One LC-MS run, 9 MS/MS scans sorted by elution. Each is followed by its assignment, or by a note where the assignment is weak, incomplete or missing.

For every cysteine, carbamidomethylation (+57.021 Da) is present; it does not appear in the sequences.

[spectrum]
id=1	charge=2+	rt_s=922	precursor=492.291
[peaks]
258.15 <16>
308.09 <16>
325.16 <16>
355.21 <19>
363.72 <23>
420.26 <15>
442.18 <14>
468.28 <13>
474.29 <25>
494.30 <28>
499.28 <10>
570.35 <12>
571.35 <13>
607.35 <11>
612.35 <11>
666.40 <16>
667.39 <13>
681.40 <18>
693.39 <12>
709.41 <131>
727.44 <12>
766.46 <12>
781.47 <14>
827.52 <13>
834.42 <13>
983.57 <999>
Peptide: SGLPLRGQR
Match probability: 90%
Modified residues: none; Molecular formula: C41H74N16O12; Calculated monoisotopic mass: 982.5672 Da
What each peak is:
363.72	y6(2+)
420.26	y7(2+)
258.15	b3
468.28	b5
681.40	b7
499.28	y4-17
612.35	y5-17
709.41	y6-17
355.21	y6-17(2+)
607.35	b6-17
983.57	prec

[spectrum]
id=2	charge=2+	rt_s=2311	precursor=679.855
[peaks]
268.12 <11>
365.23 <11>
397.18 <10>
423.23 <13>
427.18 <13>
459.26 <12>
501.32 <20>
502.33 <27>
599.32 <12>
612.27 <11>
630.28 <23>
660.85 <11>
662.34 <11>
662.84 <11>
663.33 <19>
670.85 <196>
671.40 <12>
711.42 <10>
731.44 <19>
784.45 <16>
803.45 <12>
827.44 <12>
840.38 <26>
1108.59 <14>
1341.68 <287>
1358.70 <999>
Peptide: no confident match

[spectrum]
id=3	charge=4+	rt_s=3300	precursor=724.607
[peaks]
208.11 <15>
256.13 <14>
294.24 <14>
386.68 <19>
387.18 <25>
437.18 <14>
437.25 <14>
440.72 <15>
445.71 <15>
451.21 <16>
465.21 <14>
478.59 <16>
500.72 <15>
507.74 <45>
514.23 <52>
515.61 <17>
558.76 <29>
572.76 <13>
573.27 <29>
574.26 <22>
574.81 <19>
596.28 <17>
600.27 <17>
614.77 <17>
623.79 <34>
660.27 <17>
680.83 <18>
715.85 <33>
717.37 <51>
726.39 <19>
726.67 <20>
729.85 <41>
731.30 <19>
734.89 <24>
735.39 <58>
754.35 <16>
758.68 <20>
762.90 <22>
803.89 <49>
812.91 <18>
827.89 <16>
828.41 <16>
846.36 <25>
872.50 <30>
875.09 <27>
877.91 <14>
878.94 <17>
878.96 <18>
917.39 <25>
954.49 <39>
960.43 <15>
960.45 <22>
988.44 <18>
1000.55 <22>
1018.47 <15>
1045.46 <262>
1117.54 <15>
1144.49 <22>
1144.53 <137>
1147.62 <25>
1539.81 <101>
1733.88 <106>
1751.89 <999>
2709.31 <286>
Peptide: unknown

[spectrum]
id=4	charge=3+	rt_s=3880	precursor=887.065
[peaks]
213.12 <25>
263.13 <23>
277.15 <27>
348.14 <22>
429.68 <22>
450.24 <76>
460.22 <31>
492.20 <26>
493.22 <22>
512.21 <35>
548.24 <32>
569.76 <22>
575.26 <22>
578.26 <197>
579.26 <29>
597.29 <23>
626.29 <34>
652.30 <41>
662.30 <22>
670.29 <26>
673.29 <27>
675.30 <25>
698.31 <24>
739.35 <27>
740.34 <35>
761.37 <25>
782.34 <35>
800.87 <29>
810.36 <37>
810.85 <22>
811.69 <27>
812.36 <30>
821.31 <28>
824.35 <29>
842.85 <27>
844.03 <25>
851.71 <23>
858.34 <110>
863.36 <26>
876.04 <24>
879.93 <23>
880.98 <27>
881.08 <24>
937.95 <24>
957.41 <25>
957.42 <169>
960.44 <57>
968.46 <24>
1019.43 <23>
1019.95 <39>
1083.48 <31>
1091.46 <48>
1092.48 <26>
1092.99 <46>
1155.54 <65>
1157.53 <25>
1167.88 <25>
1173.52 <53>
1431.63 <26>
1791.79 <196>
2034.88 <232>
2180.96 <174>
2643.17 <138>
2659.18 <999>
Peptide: no peptide assigned

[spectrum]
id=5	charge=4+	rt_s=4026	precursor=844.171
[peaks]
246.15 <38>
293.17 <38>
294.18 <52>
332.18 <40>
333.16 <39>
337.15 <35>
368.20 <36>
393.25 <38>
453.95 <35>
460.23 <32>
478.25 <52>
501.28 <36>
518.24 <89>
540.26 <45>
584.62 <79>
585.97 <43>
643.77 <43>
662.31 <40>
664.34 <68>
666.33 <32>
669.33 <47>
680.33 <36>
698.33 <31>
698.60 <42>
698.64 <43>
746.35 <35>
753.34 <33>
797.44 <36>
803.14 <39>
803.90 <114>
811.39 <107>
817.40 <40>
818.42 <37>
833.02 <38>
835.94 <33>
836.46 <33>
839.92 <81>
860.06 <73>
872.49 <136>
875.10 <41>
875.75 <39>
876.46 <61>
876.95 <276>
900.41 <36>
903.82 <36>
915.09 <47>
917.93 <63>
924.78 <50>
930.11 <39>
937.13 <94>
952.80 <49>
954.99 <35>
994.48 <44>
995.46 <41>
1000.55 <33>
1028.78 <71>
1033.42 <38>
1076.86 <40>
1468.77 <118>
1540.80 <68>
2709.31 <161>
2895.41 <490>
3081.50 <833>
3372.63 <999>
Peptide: unknown
Some peaks fit a peptide that may have been co-isolated: YKWSVSGDREDAAGVPDAPSHFQHTAGLVFK/4 at m/z 843.92, with y2 294.18, y3 393.25, b3 478.25, b5 664.34, y13 1468.77, y26 2709.31, y28 2895.41, y29 3081.50

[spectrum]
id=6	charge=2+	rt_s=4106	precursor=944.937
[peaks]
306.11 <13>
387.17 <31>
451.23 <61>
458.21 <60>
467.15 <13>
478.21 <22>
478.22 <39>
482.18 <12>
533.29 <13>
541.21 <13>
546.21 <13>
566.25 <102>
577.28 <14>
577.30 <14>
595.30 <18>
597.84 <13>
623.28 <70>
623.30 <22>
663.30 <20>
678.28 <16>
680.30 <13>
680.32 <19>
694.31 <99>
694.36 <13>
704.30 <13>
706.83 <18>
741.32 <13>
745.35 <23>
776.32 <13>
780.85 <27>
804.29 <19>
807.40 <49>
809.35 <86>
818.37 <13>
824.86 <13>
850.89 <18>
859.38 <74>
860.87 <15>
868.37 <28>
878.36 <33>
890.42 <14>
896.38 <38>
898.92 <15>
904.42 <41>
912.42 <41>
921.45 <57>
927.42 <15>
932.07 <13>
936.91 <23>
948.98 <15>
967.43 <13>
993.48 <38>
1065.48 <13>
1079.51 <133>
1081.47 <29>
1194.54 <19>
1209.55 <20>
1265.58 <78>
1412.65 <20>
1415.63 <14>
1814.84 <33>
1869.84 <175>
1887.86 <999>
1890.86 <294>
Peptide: no reliable match
Some peaks fit a peptide that may have been co-isolated: AVASM[Oxidation]FGESANLQDFER/2 at m/z 944.43, with y3 451.23, y4 566.25, b6 623.28, y5 694.31, y6 807.40, b8 809.35, b9 896.38, y9 1079.51, b12 1194.54, y11 1265.58, y12 1412.65

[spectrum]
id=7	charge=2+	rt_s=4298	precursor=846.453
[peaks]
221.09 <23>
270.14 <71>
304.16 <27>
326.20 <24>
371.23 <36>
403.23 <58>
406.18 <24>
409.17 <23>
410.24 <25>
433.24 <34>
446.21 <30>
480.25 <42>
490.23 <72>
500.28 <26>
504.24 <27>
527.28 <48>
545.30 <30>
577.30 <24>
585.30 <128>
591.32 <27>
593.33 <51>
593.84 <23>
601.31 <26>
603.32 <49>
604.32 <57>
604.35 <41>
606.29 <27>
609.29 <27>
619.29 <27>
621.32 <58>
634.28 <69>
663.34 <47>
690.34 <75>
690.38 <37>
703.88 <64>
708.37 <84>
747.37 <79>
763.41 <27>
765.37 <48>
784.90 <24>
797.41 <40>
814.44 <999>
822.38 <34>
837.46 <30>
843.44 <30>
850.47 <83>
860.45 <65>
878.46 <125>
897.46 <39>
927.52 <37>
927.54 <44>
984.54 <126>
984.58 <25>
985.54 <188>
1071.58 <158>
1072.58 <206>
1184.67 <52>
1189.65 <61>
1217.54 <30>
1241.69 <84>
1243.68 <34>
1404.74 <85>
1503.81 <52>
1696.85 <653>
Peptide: none found

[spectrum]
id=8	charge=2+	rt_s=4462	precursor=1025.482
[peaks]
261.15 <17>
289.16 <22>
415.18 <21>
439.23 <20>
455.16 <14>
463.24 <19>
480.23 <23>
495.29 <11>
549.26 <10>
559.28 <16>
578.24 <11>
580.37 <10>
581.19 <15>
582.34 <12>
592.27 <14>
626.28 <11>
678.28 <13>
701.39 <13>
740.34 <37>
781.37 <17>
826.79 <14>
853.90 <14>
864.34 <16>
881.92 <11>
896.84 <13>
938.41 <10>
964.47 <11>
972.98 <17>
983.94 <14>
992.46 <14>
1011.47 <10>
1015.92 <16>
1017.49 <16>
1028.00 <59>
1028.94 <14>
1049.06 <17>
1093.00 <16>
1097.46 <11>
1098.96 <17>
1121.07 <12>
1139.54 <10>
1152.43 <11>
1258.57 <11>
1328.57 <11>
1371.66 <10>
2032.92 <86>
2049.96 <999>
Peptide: no reliable match

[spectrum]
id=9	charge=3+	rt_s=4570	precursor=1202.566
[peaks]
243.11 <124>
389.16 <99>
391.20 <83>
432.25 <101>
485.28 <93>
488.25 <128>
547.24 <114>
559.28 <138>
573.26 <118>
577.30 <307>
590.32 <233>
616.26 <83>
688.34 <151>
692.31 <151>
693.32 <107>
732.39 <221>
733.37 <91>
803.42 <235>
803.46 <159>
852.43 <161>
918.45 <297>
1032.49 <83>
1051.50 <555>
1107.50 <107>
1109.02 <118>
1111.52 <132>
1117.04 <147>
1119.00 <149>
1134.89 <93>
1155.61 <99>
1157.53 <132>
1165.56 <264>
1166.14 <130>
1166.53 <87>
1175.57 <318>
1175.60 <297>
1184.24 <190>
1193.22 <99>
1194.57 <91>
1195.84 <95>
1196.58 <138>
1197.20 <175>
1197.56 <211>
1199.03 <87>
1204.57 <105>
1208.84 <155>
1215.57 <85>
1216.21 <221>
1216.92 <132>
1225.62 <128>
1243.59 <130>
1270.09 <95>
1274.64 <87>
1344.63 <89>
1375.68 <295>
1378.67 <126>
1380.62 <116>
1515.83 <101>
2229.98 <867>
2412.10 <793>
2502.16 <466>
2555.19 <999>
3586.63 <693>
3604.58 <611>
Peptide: unknown
Some peaks fit a peptide that may have been co-isolated: TAAAYVDPNFPENNSDPVNNVTVAWDAAATNEVK/3 at m/z 1202.23, with b6 577.30, y5 590.32, y7 732.39, y9 918.45, y11 1175.57, y12 1274.64, y13 1375.68, y24 2555.19

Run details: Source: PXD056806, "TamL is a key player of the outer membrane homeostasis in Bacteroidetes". The sample originates from Flavobacterium johnsoniae. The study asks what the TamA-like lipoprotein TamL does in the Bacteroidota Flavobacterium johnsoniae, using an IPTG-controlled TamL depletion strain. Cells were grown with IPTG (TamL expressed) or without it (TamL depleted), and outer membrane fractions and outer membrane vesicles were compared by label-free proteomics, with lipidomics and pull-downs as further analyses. Sample conditions: medium: CYE medium. The enzyme used for digestion was trypsin. Instrument: timsTOF Pro.